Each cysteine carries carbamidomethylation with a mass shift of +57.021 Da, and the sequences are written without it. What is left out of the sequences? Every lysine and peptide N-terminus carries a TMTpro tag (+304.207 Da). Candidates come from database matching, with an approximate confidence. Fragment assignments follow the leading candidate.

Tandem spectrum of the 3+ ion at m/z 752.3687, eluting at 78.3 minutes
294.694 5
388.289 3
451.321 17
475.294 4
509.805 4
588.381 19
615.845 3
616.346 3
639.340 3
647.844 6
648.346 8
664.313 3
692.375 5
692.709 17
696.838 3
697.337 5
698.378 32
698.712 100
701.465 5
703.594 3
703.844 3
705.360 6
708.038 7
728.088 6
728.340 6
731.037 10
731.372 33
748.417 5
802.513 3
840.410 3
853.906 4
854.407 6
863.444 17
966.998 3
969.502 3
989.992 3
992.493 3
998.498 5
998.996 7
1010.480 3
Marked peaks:
588.381,y2
451.321,y1
863.444,b5
731.037,parent-CH4SO+++
648.346,y8-H3PO4++ isotope
854.407,b12-H3PO4++ isotope
647.844,y8-H3PO4++
705.360,y9-H3PO4++
294.694,y2++
697.337,y8++ isotope
701.465,y3
748.417,b4
475.294,y5++
853.906,b12-H3PO4++
509.805,y6-H3PO4++
696.838,y8++
1010.480,b6
802.513,y4
Suggested sequence: TLNDDM[Oxidation]ES[Phospho]FTLHK
Est. probability: 0.99
Mods: oxidation on M6 and phosphorylation on S8
Chemical formula: C82[13C]14H154N19[15N]4O34PS
Error: +0.2 ppm

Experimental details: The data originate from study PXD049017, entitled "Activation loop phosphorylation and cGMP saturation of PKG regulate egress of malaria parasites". The sample was sourced from Plasmodium falciparum 3D7. Conditions of this sample: strain: 3D7; material: schizonts; treatment: compound 2 for 2 h then washout for 15 min; extract: phosphopeptides (SMOAC TiO2 and Fe-NTA), high pH reversed-phase fraction; tmt mix: PKG-GFP control, pkg T695A and pkg T695E lines (rapamycin treated), 3 biological x 2 technical replicates; fraction: 4. Digestion enzyme: trypsin. Measured on Orbitrap Eclipse (CID).